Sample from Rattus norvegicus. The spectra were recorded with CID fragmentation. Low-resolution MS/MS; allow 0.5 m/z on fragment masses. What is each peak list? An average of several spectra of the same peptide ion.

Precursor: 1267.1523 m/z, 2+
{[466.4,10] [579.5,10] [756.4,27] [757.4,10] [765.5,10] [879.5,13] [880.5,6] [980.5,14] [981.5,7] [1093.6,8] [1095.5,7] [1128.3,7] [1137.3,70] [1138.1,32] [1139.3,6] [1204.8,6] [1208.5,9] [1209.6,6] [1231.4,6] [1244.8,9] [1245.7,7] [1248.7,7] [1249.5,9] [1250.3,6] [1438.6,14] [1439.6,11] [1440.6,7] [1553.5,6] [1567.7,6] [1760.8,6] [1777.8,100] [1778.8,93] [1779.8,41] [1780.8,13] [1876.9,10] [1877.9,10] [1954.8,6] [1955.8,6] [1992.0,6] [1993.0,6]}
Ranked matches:
- IFPIADVPLETEDLTNWLYQR: secure
Modifications: none
Elemental formula: C118H177N27O35
Theoretical neutral mass: 2532.2900 Da
Cleavages seen: 13 of 20
Identified fragments: 466.4 is y3+ | 579.5 is y4+ | 756.4 is b7+ | 757.4 is b7+ M+1 | 765.5 is y5+ | 879.5 is y6+ | 880.5 is y6+ M+1 | 980.5 is y7+ | 981.5 is y7+ M+1 | 1093.6 is y8+ | 1095.5 is b10+ | 1128.3 is y19-H2O++ | 1137.3 is y19++ | 1208.5 is y9+ | 1209.6 is y9+ M+1 | 1438.6 is y11+ | 1439.6 is y11+ M+1 | 1567.7 is y12+ | 1760.8 is y14-NH3+ | 1777.8 is y14+ | 1778.8 is y14+ M+1 | 1876.9 is y15+ | 1877.9 is y15+ M+1 | 1954.8 is b17+ | 1955.8 is b17+ M+1 | 1992.0 is y16+ | 1993.0 is y16+ M+1